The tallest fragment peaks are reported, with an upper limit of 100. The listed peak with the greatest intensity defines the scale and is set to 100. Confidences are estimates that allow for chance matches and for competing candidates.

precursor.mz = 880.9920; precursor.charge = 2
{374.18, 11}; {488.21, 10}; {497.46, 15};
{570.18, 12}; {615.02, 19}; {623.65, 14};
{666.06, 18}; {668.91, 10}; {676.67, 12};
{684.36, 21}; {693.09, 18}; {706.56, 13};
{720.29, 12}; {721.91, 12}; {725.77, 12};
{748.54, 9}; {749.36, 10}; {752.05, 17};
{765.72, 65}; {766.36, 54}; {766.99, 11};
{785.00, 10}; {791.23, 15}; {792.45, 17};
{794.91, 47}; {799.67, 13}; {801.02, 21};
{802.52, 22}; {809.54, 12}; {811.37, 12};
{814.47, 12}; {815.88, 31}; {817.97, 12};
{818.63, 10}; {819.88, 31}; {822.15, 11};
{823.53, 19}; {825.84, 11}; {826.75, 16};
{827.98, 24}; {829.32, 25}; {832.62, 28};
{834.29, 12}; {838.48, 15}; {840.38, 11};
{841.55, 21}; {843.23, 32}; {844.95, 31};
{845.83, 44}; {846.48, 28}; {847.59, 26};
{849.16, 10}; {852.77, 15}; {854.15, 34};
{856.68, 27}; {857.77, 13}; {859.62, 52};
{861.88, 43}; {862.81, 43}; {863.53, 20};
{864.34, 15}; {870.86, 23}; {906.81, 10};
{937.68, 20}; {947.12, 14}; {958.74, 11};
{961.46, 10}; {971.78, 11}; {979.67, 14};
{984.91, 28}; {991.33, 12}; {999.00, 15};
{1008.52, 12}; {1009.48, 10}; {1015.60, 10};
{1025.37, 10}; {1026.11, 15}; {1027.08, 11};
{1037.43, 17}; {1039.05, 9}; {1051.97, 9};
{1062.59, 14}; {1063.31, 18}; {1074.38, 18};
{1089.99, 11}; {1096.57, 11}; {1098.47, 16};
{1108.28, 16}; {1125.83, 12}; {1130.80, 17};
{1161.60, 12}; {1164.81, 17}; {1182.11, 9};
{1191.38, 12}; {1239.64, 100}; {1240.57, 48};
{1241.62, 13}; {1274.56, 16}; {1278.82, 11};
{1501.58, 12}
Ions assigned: y3 at 374.18, y9 at 1008.52, y12 at 1239.64, y14++ at 766.36, y15++ at 823.53, b10 at 1062.59, b11 at 1161.60, b12 at 1274.56, y12 M+1 at 1240.57
Hits:
* DDYKGSSPIVVLLNLK | 0.90
Backbone bonds with an ion: 8 of 15 | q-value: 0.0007 | Source protein: Uncharacterized protein (PIBRA_LOCUS13185, A0A9P0TSA3) | Protein positions: 19-34 | Order taken from the database: Y3-K4, G5-S7, P8-V10, N14-K16

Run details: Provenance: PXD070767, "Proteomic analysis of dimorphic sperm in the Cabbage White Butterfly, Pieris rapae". Taxon: Pieris rapae rapae. For digestion, trypsin was used. Which instrument and fragmentation? Orbitrap Fusion Lumos and CID. Fragment m/z values are accurate only to about 0.5.